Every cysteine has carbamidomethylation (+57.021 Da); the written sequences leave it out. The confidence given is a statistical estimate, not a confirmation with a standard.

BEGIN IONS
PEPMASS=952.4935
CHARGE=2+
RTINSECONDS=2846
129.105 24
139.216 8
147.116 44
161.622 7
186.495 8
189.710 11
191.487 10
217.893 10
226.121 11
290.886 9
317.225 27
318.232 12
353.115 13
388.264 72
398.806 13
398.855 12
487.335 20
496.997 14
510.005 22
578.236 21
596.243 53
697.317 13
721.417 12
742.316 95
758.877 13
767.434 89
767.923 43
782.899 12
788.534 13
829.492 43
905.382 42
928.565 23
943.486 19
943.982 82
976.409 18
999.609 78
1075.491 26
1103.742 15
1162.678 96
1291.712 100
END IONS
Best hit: [Acetyl]-NVDNKEYAVNEVVAGIK, probability 90%
Backbone bonds with an ion: 10 of 16 | Protein: Mortality factor 4-like protein 2 (MORF4L2, Q15014) | Position in protein: 171-187 | Neutral mass: 1902.972 Da | Residues the ladder does not order: N1-D3, N4-K5, N10-V12, G15-I16
Marked peaks: 1291.712 -> y12; 1162.678 -> y11; 767.434 -> y14(2+); 943.982 -> precursor-17(2+); 999.609 -> y10; 388.264 -> y4; 147.116 -> y1; 829.492 -> y8; 317.225 -> y3; 129.105 -> y1-18; 928.565 -> y9; 487.335 -> y5; 758.877 -> b13(2+)

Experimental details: Sample species: Homo sapiens. Which fragmentation method? HCD.